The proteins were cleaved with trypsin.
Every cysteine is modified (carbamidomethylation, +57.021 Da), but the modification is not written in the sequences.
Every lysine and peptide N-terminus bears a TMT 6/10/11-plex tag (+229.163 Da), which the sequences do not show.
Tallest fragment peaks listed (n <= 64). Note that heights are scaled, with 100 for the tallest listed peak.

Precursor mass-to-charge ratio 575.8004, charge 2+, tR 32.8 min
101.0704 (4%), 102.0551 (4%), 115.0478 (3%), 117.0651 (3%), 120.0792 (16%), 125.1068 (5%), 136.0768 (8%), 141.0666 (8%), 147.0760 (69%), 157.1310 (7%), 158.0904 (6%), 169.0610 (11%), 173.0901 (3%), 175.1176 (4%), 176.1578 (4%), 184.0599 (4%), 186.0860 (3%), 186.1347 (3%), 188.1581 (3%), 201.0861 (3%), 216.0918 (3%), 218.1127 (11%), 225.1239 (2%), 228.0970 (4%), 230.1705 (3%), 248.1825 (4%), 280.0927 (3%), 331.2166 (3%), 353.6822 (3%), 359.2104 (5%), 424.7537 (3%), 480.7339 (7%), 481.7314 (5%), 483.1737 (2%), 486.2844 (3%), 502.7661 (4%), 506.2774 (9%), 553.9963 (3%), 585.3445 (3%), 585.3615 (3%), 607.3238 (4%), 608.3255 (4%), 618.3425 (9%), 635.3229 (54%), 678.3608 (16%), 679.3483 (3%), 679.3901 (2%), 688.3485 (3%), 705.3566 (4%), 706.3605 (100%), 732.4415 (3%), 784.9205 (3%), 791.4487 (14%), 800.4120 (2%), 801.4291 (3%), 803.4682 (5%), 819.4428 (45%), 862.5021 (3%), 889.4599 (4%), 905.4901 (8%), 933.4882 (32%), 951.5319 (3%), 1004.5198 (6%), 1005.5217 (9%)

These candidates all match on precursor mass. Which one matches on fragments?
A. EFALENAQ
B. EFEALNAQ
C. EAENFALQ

B (EFEALNAQ).

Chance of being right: 99%
Explained peaks: Imm-Q at 101.0704 | Imm-E at 102.0551 | Imm-F at 120.0792 | y1 at 147.0760 | internal-NA-CO at 158.0904 | internal-NA at 186.0860 | y2-NH3 at 201.0861 | y2 at 218.1127 | cleaved tag at 230.1705 | a1 at 331.2166 | b1 at 359.2104 | b2 at 506.2774 | a3 at 607.3238 | b3 at 635.3229 | a4 at 678.3608 | b4-H2O at 688.3485 | b4 at 706.3605 | a5 at 791.4487 | b5-H2O at 801.4291 | b5 at 819.4428 | a6 at 905.4901 | b6 at 933.4882 | b7 at 1004.5198